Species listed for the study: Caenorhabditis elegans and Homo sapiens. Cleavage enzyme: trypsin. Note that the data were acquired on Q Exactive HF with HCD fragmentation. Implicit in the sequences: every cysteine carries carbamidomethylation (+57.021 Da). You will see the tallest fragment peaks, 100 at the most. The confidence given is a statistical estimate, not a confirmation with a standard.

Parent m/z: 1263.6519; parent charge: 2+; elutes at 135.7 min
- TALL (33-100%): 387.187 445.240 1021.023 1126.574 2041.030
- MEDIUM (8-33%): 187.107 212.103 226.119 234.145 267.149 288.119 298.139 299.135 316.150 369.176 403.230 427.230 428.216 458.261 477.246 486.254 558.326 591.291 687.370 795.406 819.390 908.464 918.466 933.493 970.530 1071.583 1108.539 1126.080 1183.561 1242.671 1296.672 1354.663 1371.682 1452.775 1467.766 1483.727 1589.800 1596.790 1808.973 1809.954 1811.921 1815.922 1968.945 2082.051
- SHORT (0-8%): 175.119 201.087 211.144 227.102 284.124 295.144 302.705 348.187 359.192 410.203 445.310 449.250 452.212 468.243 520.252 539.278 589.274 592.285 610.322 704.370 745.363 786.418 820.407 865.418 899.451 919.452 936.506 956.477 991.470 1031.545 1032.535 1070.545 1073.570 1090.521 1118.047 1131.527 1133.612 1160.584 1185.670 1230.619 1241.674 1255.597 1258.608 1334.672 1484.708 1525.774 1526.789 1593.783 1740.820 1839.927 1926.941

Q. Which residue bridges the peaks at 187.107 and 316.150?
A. The peaks are 129.043 apart, matching glutamate (E) with residue mass 129.043.

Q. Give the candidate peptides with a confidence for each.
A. VSEAVPQPEHGVYTVFVELPNSK [very strong, 99%]

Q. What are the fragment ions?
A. b2+ (187.11); internal EA (201.09); internal LP (211.14); internal PN (212.10); internal PQ (226.12); internal PE (227.10); y2+ (234.15); internal SEA (288.12); b3-H2O+ (298.14); internal PNS (299.14); b3+ (316.15); y3+ (348.19); a4+ (359.19); b4-H2O+ (369.18); b4+ (387.19); y4-H2O+ (427.23); y4-NH3+ (428.22); y4+ (445.24); internal PQPE (452.21); a5+ (458.26); b5-H2O+ (468.24); b5+ (486.25); internal PEHGV (520.25); y5+ (558.33); internal PQPEH (589.27); y6+ (687.37); y14-H2O++ (786.42); y14++ (795.41); y16-H2O++ (899.45); y16++ (908.46); b9-H2O+ (919.45); y8+ (933.49); y18++ (1021.02); b19-H2O++ (1032.54); y19++ (1070.55); b11+ (1131.53); y10+ (1133.61); b12+ (1230.62); y11+ (1296.67); y13+ (1452.78); b15+ (1593.78); a17+ (1811.92); y16+ (1815.92); b17+ (1839.93); y17-NH3+ (1926.94); b18+ (1968.95); y18+ (2041.03); b19+ (2082.05)

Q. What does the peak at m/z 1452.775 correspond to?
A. m/z 1452.775 corresponds to y13+, i.e. the last 13 residues (GVYTVFVELPNSK), charge 1+.